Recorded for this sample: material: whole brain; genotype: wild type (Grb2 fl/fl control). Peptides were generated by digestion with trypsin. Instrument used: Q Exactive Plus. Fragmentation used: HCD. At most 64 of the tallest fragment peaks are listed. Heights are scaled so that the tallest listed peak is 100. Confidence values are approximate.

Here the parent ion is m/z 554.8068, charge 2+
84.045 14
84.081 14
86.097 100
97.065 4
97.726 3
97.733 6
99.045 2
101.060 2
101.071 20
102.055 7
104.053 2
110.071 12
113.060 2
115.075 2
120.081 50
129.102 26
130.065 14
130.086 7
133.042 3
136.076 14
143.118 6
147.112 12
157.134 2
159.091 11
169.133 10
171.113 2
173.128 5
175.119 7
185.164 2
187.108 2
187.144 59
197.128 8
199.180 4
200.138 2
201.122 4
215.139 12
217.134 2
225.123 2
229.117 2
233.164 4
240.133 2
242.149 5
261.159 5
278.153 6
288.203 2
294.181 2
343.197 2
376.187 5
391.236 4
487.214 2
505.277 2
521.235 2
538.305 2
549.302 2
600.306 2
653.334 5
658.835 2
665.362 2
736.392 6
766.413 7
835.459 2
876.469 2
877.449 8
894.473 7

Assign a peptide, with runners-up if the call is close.
TLQLDFLMK (99%)

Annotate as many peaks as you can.
84.045 (imm(Q-NH3)), 84.081 (imm(K-NH3)), 86.097 (imm(L/I)), 101.071 (imm(Q)), 104.053 (imm(M)), 120.081 (imm(F)), 129.102 (y1-H2O+), 130.086 (y1-NH3+), 147.112 (y1+), 187.144 (a2+), 197.128 (b2-H2O+), 201.122 (int(LD-CO)), 215.139 (b2+), 229.117 (int(LD)), 233.164 (int(FL-CO)), 242.149 (int(LQ)), 261.159 (int(FL)), 278.153 (y2+), 343.197 (b3+), 376.187 (int(LDF)), 391.236 (y3+), 538.305 (y4+), 653.334 (y5+), 766.413 (y6+), 876.469 (y7-H2O+), 877.449 (y7-NH3+), 894.473 (y7+)

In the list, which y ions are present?
y1, y2, y3, y4, y5, y6 and y7.

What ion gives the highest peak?
The peak at m/z 86.097 is the ion imm(L/I), which here means the immonium ion of leucine or isoleucine.

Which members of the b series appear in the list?
b2 and b3.